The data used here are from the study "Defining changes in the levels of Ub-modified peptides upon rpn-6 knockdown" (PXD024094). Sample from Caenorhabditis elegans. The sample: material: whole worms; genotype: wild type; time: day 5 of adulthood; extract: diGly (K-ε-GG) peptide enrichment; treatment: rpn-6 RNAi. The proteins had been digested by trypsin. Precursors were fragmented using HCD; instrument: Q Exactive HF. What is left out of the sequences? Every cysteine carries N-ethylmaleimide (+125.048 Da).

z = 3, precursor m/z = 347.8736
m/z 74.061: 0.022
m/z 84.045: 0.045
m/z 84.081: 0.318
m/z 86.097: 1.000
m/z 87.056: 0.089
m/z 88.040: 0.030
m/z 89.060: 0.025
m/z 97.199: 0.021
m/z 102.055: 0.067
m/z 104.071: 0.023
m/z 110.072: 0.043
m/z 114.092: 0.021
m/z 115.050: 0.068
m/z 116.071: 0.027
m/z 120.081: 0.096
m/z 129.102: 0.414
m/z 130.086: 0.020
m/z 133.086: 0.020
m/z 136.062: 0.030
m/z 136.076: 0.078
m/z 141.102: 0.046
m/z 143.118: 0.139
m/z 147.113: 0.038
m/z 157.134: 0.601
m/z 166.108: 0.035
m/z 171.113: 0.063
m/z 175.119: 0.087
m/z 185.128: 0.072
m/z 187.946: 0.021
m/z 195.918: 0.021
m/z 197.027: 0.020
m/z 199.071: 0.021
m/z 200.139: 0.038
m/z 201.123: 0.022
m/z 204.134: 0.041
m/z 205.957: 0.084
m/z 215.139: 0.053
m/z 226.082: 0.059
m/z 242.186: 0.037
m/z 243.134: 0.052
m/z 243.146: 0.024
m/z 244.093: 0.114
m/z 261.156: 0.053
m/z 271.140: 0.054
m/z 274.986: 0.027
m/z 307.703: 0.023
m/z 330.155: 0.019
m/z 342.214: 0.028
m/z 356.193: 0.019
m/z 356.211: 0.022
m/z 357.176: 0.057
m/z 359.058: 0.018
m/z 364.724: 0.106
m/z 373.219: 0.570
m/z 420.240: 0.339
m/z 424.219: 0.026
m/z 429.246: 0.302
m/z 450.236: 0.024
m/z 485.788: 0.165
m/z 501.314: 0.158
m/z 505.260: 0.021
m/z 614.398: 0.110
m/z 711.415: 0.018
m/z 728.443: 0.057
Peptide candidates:
#1 AIENLKPTR	near certain
PTMs: none
Source protein: Nascent polypeptide-associated complex subunit alpha (icd-2, Q86S66)
Position in protein: 125-133
Species: Caenorhabditis elegans
Precursor neutral mass: 1040.599 Da
Order taken from the database: P7-T8
Assigned peaks: imm(T) (74.061) | imm(E-H2O) (84.045) | imm(K-NH3) (84.081) | imm(L/I) (86.097) | imm(N) (87.056) | imm(E) (102.055) | a2 (157.134) | y1 (175.119) | b2 (185.128) | IE-CO internal (215.139) | EN-H2O internal (226.082) | LK internal (242.186) | IE internal (243.134) | EN internal (244.093) | y5 2+ (307.703) | y3-NH3 (356.193) | y6-NH3 2+ (356.211) | IEN internal (357.176) | y6 2+ (364.724) | y3 (373.219) | y7-H2O 2+ (420.240) | y7 2+ (429.246) | y8 2+ (485.788) | y4 (501.314) | y5 (614.398) | y6-NH3 (711.415) | y6 (728.443)